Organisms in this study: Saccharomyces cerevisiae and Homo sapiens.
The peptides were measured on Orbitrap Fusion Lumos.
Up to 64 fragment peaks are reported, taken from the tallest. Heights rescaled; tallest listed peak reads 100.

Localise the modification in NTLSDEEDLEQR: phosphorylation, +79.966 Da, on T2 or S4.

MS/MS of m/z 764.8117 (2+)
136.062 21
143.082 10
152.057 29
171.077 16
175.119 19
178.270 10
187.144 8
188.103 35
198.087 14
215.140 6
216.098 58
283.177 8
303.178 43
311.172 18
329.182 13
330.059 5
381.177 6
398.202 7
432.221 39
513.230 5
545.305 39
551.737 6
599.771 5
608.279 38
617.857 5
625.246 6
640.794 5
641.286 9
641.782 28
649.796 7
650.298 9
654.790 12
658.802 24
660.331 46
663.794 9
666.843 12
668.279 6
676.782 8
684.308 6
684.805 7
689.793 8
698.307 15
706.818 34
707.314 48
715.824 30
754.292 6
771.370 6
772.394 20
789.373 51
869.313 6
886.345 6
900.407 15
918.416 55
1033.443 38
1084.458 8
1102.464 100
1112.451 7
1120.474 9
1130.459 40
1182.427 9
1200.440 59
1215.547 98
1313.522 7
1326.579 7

Position of the modification: S4. Written out: NTLS[Phospho]DEEDLEQR. The site that agrees with b2 at 216.098, b3 at 329.182 and y9 at 1200.440 is S4 and not T2.

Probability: 99%
Peak assignments: {"175.119": "y1", "187.144": "int(TL-28)", "188.103": "a2", "198.087": "b2-18", "215.140": "int(TL)", "216.098": "b2", "303.178": "y2", "311.172": "b3-18", "329.182": "b3", "398.202": "b4-98", "432.221": "y3", "513.230": "b5-98", "545.305": "y4", "551.737": "y9-98^2+", "608.279": "y10-98^2+", "658.802": "y11-98^2+", "660.331": "y5", "715.824": "prec-98^2+", "771.370": "y6-18", "789.373": "y6", "886.345": "b8-98", "900.407": "y7-18", "918.416": "y7", "1033.443": "y8", "1102.464": "y9-98", "1182.427": "y9-18", "1200.440": "y9", "1215.547": "y10-98", "1313.522": "y10"}